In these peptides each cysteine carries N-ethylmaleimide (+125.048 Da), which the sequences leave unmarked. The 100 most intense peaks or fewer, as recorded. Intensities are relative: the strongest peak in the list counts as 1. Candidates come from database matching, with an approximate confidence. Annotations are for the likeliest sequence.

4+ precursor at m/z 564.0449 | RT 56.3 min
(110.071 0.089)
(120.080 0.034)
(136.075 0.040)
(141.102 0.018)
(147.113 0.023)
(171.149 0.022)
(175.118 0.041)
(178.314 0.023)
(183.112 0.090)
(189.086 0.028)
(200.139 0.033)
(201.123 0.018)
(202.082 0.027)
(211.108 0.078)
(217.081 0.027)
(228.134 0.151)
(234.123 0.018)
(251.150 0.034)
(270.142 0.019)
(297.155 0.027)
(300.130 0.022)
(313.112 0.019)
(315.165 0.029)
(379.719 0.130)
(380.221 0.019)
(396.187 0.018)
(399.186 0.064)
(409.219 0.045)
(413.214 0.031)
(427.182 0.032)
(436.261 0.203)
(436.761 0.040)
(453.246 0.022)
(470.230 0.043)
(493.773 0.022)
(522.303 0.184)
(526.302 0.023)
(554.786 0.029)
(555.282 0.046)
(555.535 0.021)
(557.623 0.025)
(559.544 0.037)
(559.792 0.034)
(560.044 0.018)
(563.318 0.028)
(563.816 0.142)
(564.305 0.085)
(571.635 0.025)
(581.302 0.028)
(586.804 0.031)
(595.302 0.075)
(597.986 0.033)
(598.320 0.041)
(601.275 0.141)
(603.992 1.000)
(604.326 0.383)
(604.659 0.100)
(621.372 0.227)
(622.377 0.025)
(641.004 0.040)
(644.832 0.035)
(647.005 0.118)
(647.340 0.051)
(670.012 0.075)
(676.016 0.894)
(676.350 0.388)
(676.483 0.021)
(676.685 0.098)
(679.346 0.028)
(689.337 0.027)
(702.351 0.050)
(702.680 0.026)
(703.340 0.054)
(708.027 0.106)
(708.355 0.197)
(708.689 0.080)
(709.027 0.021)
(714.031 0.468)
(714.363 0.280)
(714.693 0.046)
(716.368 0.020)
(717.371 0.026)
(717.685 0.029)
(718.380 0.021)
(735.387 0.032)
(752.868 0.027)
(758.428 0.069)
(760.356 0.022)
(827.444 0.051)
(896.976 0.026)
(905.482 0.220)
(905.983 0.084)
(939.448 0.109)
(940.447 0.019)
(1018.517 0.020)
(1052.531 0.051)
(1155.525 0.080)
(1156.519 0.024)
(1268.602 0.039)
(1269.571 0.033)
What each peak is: immonium H = 110.071, immonium Y = 136.075, y(1) = 175.118, SL-H2O internal = 183.112, SE-CO internal = 189.086, a(2) = 200.139, SL internal = 201.123, NS internal = 202.082, b(2)-NH3 = 211.108, SE internal = 217.081, b(2) = 228.134, LH internal = 251.150, b(3)-H2O = 297.155, b(3) = 315.165, y(6)²⁺ = 379.719, y(6)²⁺+i = 380.221, y(3) = 409.219, b(4)-NH3 = 427.182, y(7)²⁺ = 436.261, y(7)²⁺+i = 436.761, y(8)²⁺ = 493.773, y(4) = 522.303, p-H2O⁴⁺ = 559.544, p-NH3⁴⁺ = 559.792, p-NH3⁴⁺+i = 560.044, y(15)³⁺ = 571.635, y(10)²⁺ = 586.804, y(16)³⁺ = 603.992, y(16)³⁺+i = 604.326, y(16)³⁺+2i = 604.659, y(5) = 621.372, y(5)+i = 622.377, y(17)³⁺ = 647.005, y(17)³⁺+i = 647.340, b(18)³⁺ = 670.012, y(18)³⁺ = 676.016, y(18)³⁺+i = 676.350, y(18)³⁺+2i = 676.685, y(19)³⁺ = 714.031, y(19)³⁺+i = 714.363, y(19)³⁺+2i = 714.693, y(13)²⁺ = 735.387, y(6) = 758.428, y(16)-NH3²⁺ = 896.976, y(16)²⁺ = 905.482, y(16)²⁺+i = 905.983
First choice: LNSEPSRPSLGEDLHVIYAR (high)
Calculated monoisotopic mass: 2252.1549 Da; Cleavage: one end was not made by the enzyme; Order taken from the database: S6-R7, P8-L10, G11-E12

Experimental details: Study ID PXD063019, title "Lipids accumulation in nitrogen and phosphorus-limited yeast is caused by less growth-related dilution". Species listed for the study: Yarrowia lipolytica and Rhodotorula toruloides. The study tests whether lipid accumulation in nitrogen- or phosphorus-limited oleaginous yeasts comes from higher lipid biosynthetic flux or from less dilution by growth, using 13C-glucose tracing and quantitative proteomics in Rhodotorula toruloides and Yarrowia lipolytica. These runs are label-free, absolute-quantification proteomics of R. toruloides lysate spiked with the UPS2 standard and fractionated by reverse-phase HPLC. Recorded for this sample: strain: IFO0880; material: cells; method: label-free data-dependent acquisition, Orbitrap Fusion Lumos. The protease here was trypsin. Acquired with HCD fragmentation.